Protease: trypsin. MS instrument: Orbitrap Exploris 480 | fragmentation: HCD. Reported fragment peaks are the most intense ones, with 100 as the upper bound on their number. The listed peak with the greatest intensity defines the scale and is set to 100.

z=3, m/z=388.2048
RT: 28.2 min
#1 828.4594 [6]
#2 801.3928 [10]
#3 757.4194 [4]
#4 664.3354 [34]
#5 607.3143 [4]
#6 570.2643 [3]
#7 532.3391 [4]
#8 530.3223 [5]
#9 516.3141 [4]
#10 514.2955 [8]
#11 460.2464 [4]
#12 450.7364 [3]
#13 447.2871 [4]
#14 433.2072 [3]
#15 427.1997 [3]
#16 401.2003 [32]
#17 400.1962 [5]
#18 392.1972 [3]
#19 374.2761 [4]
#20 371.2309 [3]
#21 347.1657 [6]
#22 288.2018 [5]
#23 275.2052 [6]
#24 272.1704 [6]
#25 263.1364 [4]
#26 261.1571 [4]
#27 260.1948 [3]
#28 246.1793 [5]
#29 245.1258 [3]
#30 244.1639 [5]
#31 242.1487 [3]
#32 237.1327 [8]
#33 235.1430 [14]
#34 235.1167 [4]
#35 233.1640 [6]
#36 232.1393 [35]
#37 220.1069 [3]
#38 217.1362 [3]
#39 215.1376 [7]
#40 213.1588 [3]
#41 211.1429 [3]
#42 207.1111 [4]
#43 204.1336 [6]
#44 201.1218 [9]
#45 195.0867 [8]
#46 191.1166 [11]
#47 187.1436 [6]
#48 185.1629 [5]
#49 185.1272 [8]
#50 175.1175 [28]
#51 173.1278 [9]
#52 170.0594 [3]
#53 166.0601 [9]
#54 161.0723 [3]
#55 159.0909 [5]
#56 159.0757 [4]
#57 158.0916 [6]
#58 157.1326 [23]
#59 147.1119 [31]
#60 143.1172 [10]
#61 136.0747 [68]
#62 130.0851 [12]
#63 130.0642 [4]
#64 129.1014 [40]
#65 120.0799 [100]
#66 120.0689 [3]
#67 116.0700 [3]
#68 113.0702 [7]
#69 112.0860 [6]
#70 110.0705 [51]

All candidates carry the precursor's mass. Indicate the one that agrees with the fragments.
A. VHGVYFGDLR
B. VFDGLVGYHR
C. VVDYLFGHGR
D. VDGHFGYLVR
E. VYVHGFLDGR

It is E, VYVHGFLDGR.

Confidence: confident, 99%
Fragment matches:
110.0705  immonium H
112.0860  immonium R-NH3
120.0799  immonium F
136.0747  immonium Y
158.0916  y1-NH3
175.1175  y1
195.0867  internal HG
232.1393  y2
233.1640  internal FL-CO
235.1430  a2
237.1327  internal VH
245.1258  b2-H2O
261.1571  internal FL
263.1364  b2
347.1657  y3
392.1972  y7-H2O++
400.1962  internal YVH
401.2003  y7++
433.2072  internal GFLD
450.7364  y8++
460.2464  y4
607.3143  y5
664.3354  y6
801.3928  y7